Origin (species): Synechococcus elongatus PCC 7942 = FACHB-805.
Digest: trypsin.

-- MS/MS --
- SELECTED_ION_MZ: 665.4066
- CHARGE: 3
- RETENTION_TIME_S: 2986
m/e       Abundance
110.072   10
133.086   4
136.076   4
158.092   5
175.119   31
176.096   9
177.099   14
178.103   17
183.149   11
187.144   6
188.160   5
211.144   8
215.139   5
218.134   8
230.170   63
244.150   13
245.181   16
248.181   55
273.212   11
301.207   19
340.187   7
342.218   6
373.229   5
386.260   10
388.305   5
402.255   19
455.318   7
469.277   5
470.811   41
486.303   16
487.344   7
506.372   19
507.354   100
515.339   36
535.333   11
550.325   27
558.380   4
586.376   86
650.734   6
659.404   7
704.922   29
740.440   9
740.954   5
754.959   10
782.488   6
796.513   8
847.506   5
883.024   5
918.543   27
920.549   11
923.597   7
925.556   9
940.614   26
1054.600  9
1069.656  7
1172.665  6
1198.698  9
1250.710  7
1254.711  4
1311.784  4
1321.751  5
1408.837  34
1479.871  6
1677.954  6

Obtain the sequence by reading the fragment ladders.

The precursor at m/z 665.4066 with charge 3+ has a neutral mass of 1993.198 Da.

y-ion series, C-terminus onward, starting at 19.018 (water plus a proton):
y1 175.119: +156.101 = R
y? 486.303: +311.184 = a stretch of undetermined residues
y? 940.614: +454.311 = possibly K(+229.16) + P
y? 1069.656: +129.042 = E
y? 1198.698: +129.042 = E
y? 1311.784: +113.086 = L/I
y? 1408.837: +97.053 = P
y? 1479.871: +71.034 = A
The gap from the last y ion to the whole peptide (MH+) is 514.33, which corresponds to a stretch of undetermined residues

Stepping through the b ions from the N-terminus, beginning from a proton (1.007):
b1 301.207: +300.200 = A with the terminal +229.16
b2 402.255: +101.048 = T
b3 515.339: +113.084 = L/I
b4 586.376: +71.037 = A
b6 796.513: +210.137 = possibly L/I + P
b7 925.556: +129.043 = E
b8 1054.600: +129.044 = E

Combined: [+229.1629]-ATLAPLEE{454.311}{311.184}R. These steps give only the mass of each gap. Each L may be isoleucine.

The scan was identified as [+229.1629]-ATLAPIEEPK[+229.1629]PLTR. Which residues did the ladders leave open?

- PK[+229.1629]: calculated 454.311, observed 454.311
- PLT: calculated 311.185, observed 311.184
The whole peptide comes to 1993.198 Da, against 1993.198 measured.

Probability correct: 99%
Identified fragments: y1-NH3 at 158.092 | y1 at 175.119 | int(PI-CO) at 183.149 | int(TL-CO) at 187.144 | int(PI) at 211.144 | int(TL) at 215.139 | intact tag at 230.170 | a1 at 273.212 | b1 at 301.207 | int(PIE) at 340.187 | b2 at 402.255 | int(PK[+229.1629]) at 455.318 | y4-NH3 at 469.277 | y6++ at 470.811 | y4 at 486.303 | a3 at 487.344 | b3 at 515.339 | y7++ at 535.333 | a4 at 558.380 | b4 at 586.376 | precursor-H2O+++ at 659.404 | y10++ at 704.922 | y11++ at 740.440 | b10++ at 754.959 | b6 at 796.513 | y13++ at 847.506 | b7 at 925.556 | y6 at 940.614 | b8 at 1054.600 | y7 at 1069.656 | y8 at 1198.698 | y9 at 1311.784 | y10 at 1408.837 | y11 at 1479.871